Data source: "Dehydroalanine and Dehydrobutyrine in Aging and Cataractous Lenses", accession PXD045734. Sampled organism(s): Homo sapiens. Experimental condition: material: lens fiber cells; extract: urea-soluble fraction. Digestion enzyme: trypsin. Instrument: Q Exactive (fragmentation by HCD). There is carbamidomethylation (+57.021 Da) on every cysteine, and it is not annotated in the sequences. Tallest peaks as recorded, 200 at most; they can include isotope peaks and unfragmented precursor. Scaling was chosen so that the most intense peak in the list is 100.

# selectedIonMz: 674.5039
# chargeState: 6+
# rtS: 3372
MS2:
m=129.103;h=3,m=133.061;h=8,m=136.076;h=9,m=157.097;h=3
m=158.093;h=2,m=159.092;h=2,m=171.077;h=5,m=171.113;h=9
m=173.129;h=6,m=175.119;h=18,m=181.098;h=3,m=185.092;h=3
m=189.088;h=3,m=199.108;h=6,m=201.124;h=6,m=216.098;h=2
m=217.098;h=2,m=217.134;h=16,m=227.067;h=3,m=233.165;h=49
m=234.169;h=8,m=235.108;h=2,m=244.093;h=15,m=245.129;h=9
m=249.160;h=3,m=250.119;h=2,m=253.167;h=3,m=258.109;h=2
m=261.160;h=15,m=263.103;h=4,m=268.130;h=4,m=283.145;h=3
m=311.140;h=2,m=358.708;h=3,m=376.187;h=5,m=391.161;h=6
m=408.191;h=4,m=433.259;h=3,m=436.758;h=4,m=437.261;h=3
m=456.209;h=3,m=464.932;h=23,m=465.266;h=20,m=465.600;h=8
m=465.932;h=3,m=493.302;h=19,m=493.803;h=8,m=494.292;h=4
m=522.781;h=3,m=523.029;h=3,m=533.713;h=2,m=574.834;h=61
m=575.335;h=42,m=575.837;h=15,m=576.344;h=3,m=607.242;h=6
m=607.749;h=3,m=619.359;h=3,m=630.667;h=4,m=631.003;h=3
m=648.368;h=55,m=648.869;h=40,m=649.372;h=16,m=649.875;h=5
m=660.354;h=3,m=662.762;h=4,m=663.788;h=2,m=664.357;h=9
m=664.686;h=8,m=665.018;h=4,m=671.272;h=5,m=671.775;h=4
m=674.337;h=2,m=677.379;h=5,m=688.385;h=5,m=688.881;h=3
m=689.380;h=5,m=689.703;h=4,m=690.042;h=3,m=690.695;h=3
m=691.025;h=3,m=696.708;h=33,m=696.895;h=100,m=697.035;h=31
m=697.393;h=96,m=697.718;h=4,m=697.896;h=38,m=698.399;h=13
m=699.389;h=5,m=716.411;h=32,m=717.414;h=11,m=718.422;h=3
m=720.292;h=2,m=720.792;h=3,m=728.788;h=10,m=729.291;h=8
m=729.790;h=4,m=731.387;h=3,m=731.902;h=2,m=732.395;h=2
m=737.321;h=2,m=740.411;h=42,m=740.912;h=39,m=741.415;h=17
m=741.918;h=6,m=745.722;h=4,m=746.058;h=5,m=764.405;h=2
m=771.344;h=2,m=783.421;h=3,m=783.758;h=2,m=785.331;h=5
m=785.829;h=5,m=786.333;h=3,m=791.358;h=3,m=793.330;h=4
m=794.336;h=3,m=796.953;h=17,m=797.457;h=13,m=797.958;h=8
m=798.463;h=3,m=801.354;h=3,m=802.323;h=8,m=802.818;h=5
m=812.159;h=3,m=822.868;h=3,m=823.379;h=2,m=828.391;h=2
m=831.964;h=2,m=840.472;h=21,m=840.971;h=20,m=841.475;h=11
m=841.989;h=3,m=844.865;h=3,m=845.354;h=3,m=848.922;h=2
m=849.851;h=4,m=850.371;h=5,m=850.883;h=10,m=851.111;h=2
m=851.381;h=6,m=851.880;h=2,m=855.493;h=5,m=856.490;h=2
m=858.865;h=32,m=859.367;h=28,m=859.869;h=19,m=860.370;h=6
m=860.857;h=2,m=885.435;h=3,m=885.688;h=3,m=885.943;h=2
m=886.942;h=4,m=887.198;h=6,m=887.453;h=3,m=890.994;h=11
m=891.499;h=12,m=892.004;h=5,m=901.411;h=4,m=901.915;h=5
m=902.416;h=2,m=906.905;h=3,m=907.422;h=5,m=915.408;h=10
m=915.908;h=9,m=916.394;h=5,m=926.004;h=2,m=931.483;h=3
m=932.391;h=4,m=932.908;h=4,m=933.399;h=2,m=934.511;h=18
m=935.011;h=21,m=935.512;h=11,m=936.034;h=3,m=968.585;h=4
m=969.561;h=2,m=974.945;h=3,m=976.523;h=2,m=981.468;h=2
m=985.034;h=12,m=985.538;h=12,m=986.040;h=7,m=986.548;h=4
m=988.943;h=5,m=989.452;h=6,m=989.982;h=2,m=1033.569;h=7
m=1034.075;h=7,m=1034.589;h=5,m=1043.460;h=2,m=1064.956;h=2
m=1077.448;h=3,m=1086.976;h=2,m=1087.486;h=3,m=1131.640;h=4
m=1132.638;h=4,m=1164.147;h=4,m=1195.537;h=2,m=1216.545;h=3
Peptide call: LFDQFFGEHLLESDLFPTSTSLSPFYLRPPSFLR, carrying a potassium ion in place of a proton (+37.956 Da) at an undetermined site
Probability correct: 0.90
Species: Homo sapiens
Fragment annotation:
mz,ion
175.119,y1+
619.359,y5+
716.411,y6+
358.708,y6++
436.758,y7++
493.302,y8++
574.834,y9++
648.368,y10++
696.895,y11++
464.932,y11+++
740.411,y12++
796.953,y13++
840.472,y14++
890.994,y15++
934.511,y16++
985.034,y17++
1033.569,y18++
689.380,y18+++
261.160,b2+
376.187,b3+
801.354,b13++
858.865,b14++
915.408,b15++
988.943,b16++
158.093,y1-NH3+
699.389,y6-NH3+
855.493,y7-NH3+
1131.640,y9-NH3+
688.385,y11-NH3++
731.902,y12-NH3++
831.964,y14-NH3++
926.004,y16-NH3++
976.523,y17-NH3++
906.905,b15-NH3++
1216.545,b21-H2O++
233.165,a2+
157.097,internal SP-CO
171.077,internal TS-H2O
171.113,internal PT-CO
173.129,internal SL-CO
181.098,internal PT-H2O
185.092,internal SP
189.088,internal TS
199.108,internal PT
201.124,internal SL
216.098,internal DQ-CO
217.098,internal SF-H2O
217.134,internal FP-CO
235.108,internal SF
244.093,internal DQ
245.129,internal FP
263.103,internal FD
283.145,internal FY-CO
311.140,internal FY
391.161,internal FDQ
408.191,internal PFY
433.259,internal YLR
677.379,internal PFYLR
136.076,imm(Y)
234.169,a2+ 13C
437.261,y7++ 13C
465.266,y11+++ 13C
465.600,y11+++ 13C2
465.932,y11+++ 13C3
493.803,y8++ 13C
575.335,y9++ 13C
575.837,y9++ 13C2
576.344,y9++ 13C3
648.869,y10++ 13C
649.372,y10++ 13C2
649.875,y10++ 13C3
688.881,y11-NH3++ 13C
697.393,y11++ 13C
697.896,y11++ 13C2
698.399,y11++ 13C3
717.414,y6+ 13C
718.422,y6+ 13C2
740.912,y12++ 13C
741.415,y12++ 13C2
741.918,y12++ 13C3
797.457,y13++ 13C
797.958,y13++ 13C2
798.463,y13++ 13C3
840.971,y14++ 13C
841.475,y14++ 13C2
856.490,y7-NH3+ 13C
859.367,b14++ 13C
859.869,b14++ 13C2
860.370,b14++ 13C3
891.499,y15++ 13C
892.004,y15++ 13C2
915.908,b15++ 13C
935.011,y16++ 13C
935.512,y16++ 13C2
985.538,y17++ 13C
986.040,y17++ 13C2
986.548,y17++ 13C3
989.452,b16++ 13C
1034.075,y18++ 13C
1132.638,y9-NH3+ 13C